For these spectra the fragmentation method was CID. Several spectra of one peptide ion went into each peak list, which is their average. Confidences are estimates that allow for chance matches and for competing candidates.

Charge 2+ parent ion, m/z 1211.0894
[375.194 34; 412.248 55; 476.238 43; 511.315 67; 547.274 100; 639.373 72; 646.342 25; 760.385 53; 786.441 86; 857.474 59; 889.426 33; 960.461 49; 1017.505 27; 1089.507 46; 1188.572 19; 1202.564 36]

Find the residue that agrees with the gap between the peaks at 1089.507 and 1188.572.
Gap 99.065: valine (V), residue mass 99.068.

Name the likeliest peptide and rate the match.
#1 VAVAAVQFAC(cam)TDVEAENVATAER, high

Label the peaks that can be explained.
y3+ (375.194) | b5+ (412.248) | y4+ (476.238) | b6+ (511.315) | y5+ (547.274) | b7+ (639.373) | y6+ (646.342) | y7+ (760.385) | b8+ (786.441) | b9+ (857.474) | y8+ (889.426) | y9+ (960.461) | b10+ (1017.505) | y10+ (1089.507) | y11+ (1188.572) | prec-NH3++ (1202.564)

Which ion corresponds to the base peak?
m/z 547.274 represents y5+, namely the last 5 residues (ATAER), charge 1+.

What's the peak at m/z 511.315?
Ion b6+ is the peak at m/z 511.315: the first 6 residues (VAVAAV), charge 1+.